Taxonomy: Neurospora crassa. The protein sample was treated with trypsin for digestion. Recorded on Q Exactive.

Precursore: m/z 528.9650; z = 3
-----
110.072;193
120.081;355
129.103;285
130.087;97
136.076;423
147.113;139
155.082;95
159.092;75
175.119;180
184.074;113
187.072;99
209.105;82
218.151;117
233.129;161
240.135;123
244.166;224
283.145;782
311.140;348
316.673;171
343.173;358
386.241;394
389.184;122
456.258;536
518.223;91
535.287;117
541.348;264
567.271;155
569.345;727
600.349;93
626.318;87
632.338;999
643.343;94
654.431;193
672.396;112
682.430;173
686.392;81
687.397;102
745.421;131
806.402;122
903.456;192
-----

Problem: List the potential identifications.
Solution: RADLIIPYQEPAAK [0.99]

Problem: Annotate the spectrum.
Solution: 147.113: y1 +K, 218.151: y2 +A, 386.241: y4 +PA, 643.343: y6 +QE, 806.402: y7 +Y, 903.456: y8 +P, 343.173: b3 +RAD, 456.258: b4 +L, 569.345: b5 +I, 682.430: b6 +I, 129.103: y1-H2O, 130.087: y1-NH3, 626.318: y6-NH3, 541.348: a5, 654.431: a6, 240.135: int PAA, 389.184: int PYQ, 518.223: int PYQE, 136.076: Imm-Y